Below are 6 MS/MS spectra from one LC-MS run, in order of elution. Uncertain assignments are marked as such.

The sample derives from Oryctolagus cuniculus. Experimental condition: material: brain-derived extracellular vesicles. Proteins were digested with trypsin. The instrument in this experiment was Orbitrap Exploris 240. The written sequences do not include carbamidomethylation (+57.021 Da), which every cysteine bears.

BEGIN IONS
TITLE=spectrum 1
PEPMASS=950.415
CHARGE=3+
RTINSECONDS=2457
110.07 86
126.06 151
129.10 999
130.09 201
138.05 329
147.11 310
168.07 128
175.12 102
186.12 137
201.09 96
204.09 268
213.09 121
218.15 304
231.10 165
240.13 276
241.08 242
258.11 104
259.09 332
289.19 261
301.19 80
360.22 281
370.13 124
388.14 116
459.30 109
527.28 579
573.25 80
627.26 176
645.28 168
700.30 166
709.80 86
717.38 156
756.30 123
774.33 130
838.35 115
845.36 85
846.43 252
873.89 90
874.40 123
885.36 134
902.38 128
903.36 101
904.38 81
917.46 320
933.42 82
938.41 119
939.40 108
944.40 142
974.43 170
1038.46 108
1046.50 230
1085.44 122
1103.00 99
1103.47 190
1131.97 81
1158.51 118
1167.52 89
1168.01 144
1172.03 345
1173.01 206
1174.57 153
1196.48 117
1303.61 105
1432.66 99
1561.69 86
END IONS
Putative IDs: {"EEEKEEEAEGKEEEQEAEEEVAAAK": "99%"}
Molecular formula: C115H181N29O55
Peaks accounted for:
mz,ion
129.10,y1-18
130.09,y1-17
147.11,y1
186.12,internal-GK
201.09,internal-EA
218.15,y2
231.10,a2
241.08,b2-18
258.11,internal-EQ
259.09,b2
289.19,y3
360.22,y4
370.13,b3-18
388.14,b3
459.30,y5
627.26,b5-18
645.28,b5
700.30,b12-18^2+
717.38,y7
756.30,b6-18
774.33,b6
838.35,b14^2+
846.43,y8
873.89,y16^2+
874.40,y16^2+ M+1
885.36,b7-18
902.38,b15^2+
903.36,b7
917.46,y9
938.41,y17^2+
944.40,precursor-18^3+
1038.46,y19^2+
1046.50,y10
1085.44,b9-18
1103.00,y20^2+
1158.51,y21-18^2+
1167.52,y21^2+
1168.01,y21^2+ M+1
1174.57,y11
1303.61,y12
1432.66,y13
1561.69,y14

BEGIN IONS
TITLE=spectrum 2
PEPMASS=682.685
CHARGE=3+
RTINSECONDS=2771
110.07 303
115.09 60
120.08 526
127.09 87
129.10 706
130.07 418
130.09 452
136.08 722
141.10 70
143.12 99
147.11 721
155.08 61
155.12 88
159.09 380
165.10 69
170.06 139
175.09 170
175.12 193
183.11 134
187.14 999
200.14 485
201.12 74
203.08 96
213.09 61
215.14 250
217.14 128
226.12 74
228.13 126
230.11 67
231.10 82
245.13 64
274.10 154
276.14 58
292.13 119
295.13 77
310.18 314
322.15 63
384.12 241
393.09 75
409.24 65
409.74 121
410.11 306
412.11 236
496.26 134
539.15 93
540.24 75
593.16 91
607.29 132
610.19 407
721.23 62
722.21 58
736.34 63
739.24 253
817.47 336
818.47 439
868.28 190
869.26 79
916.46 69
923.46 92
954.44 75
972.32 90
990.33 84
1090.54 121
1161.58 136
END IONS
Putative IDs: {"TLTGDVANLASEKEELNNK": "60%", "none of these": "40%"}
Peaks accounted for:
mz,ion
129.10,y1-18
130.09,y1-17
147.11,y1
187.14,a2
215.14,b2
274.10,internal-TGD
916.46,y17^2+
1090.54,y9
1161.58,y10

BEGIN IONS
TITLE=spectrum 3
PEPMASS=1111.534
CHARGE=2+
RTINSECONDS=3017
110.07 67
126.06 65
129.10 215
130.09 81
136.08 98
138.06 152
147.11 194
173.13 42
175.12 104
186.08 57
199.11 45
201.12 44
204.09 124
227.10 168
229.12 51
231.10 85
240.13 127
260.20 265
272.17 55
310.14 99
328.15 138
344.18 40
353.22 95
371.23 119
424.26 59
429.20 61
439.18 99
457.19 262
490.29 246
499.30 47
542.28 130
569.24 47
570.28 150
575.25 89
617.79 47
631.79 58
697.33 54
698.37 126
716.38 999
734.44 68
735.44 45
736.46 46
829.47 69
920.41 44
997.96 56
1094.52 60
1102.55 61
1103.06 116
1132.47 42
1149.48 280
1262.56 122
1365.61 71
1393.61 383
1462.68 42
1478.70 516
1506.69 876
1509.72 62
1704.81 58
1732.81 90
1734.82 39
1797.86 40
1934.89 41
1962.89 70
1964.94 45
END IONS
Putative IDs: {"VEYQEDRNDLMIPETELK": "99%"}
Molecular formula: C95H152N24O35S
Peaks accounted for:
mz,ion
129.10,y1-18
130.09,y1-17
136.08,immonium Y
147.11,y1
199.11,internal-PE-28
201.12,a2
227.10,internal-PE
229.12,b2
231.10,internal-ET
260.20,y2
310.14,internal-PET-18
328.15,internal-PET
344.18,internal-TEL
371.23,y3-18
457.19,internal-PETE
490.29,y4
570.28,internal-PETEL
575.25,b9^2+
631.79,b10^2+
698.37,y6-18
716.38,y6
829.47,y7
920.41,b7
1149.48,b9
1262.56,b10
1365.61,a11
1393.61,b11
1478.70,a12
1506.69,b12
1934.89,a16
1962.89,b16

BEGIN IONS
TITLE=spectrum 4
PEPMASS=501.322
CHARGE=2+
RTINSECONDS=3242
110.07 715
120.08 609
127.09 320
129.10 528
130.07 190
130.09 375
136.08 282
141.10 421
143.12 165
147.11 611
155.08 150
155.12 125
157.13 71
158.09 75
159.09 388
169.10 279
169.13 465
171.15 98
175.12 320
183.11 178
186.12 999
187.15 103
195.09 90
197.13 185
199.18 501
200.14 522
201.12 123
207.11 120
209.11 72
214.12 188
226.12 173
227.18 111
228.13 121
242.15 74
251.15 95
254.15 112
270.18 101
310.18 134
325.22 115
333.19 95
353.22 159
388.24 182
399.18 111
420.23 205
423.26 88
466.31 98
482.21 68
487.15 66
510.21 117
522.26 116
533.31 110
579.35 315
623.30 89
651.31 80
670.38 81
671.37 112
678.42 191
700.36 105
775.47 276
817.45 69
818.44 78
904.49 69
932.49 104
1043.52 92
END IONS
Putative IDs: {"LLPVGVLYK": "99%"}
Molecular formula: C50H84N10O11
Peaks accounted for:
mz,ion
129.10,y1-18
130.09,y1-17
136.08,immonium Y
147.11,y1
199.18,a2
227.18,b2
254.15,internal-PVG
270.18,internal-GVL
310.18,y2
353.22,internal-PVGV
388.24,y7^2+
423.26,y3
579.35,y5
678.42,y6
775.47,y7

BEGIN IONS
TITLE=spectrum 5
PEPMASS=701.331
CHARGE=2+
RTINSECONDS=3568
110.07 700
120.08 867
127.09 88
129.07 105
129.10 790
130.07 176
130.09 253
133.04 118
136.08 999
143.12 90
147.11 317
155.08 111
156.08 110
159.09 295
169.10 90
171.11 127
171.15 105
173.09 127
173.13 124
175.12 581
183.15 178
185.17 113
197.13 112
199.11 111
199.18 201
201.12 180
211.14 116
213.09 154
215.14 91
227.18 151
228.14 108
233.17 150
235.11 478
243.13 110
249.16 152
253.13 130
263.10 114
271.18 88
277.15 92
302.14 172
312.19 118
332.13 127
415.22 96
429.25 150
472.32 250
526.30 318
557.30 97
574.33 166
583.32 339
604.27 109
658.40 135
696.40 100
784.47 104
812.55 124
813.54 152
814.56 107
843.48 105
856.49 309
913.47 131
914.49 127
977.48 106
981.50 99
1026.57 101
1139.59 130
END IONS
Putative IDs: {"DFSATDLSEFAAK": "90%"}
Molecular formula: C62H92N14O23
Peaks accounted for:
mz,ion
120.08,immonium F
129.10,y1-18
130.09,y1-17
147.11,y1
201.12,y2-17
235.11,a2
263.10,b2
271.18,y3-18
332.13,b3-18
981.50,y9

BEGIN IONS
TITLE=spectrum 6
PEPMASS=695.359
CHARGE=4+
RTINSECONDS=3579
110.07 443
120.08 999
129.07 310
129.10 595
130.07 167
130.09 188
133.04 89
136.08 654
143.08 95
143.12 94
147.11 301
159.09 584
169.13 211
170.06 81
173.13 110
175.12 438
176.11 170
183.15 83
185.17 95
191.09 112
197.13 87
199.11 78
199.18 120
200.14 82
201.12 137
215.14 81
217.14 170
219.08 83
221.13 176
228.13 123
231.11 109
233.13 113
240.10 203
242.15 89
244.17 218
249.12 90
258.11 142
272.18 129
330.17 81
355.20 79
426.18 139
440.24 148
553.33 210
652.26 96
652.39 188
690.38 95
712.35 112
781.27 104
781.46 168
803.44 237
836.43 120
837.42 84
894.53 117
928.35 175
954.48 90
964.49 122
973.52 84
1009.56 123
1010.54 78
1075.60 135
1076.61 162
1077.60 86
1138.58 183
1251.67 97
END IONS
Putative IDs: {"EQWLNNM[Oxidation]QIPEKLEDLEVIQHR": "90%"}
Molecular formula: C121H192N34O39S
Peaks accounted for:
mz,ion
110.07,immonium H
159.09,immonium W
175.12,y1
240.10,b2-18
258.11,b2
355.20,internal-PEK
426.18,b3-18
440.24,y3
553.33,y4
652.39,y5
690.38,y11^2+
712.35,internal-PEKLED
803.44,y13^2+
1009.56,y8
1138.58,y9
1251.67,y10